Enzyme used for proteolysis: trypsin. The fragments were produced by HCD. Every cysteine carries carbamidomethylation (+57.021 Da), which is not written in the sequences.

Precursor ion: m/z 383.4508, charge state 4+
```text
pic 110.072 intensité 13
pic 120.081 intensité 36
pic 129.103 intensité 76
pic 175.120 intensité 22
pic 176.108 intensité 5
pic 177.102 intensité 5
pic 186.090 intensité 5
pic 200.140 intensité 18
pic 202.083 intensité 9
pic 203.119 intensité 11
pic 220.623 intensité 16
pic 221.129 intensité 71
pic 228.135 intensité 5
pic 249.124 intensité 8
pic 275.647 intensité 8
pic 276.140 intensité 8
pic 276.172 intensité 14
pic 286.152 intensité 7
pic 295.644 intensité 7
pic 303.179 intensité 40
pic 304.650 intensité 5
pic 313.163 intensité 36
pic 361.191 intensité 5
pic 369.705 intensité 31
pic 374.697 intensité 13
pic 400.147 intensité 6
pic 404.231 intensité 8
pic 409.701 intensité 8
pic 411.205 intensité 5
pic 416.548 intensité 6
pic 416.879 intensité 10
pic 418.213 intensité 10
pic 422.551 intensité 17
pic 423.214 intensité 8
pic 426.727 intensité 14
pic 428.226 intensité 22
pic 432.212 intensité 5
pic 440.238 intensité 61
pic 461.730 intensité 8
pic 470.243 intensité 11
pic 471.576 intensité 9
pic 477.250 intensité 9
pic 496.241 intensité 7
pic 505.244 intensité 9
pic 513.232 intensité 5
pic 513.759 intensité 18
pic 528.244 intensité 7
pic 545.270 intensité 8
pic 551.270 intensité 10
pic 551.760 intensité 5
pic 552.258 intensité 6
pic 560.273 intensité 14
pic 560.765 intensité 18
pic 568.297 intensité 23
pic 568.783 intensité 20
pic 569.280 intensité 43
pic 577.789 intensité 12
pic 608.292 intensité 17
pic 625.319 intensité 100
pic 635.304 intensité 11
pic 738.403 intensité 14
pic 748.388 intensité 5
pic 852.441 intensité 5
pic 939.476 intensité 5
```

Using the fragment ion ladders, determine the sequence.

Taking the precursor at m/z 383.4508 with its charge of 4+, we get a neutral mass of 1529.774 Da.

From the C-terminus, the y series, with water plus one proton (19.018) as its origin:
y1 175.120: +156.102 = R
y2 303.179: +128.059 = Q
y3 440.238: +137.059 = H
y4 568.297: +128.059 = Q
y5 625.319: +57.022 = G
y6 738.403: +113.084 = L/I
y7 852.441: +114.038 = N
y8 939.476: +87.035 = S
Beyond the last y ion, up to the whole peptide (MH+): 591.31 = a gap (residues unknown)

So far the sequence reads [591.31]SNLGQHQR, with masses in place of the unread parts. Leu and Ile weigh the same, so both are written L.

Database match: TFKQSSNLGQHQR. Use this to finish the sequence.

Gap 591.31 -> TFKQS (591.302)
The peptide's calculated mass is 1529.770 Da.

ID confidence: 99%
Ions assigned: [(625.319, "y5"), (221.129, "a2"), (440.238, "y3"), (569.280, "y10-NH3 2+"), (303.179, "y2"), (120.081, "imm F"), (313.163, "y5 2+"), (369.705, "y6 2+"), (568.297, "y4"), (175.120, "y1"), (428.226, "y11 3+"), (568.783, "y10-H2O 2+"), (513.759, "y9 2+"), (200.140, "internal NL-CO"), (608.292, "y5-NH3"), (220.623, "y3 2+"), (276.172, "internal FK"), (738.403, "y6"), (426.727, "y7 2+"), (110.072, "imm H"), (577.789, "y10 2+"), (470.243, "y8 2+"), (551.270, "y4-NH3"), (418.213, "y7-NH3 2+"), (202.083, "internal SN"), (477.250, "y12 3+"), (505.244, "y9-NH3 2+"), (404.231, "internal FKQ"), (276.140, "y4-NH3 2+"), (423.214, "y3-NH3"), (461.730, "y8-NH3 2+"), (249.124, "b2"), (286.152, "y2-NH3"), (361.191, "y6-NH3 2+"), (304.650, "y5-NH3 2+"), (939.476, "y8"), (228.135, "internal NL"), (186.090, "internal GQ"), (852.441, "y7")]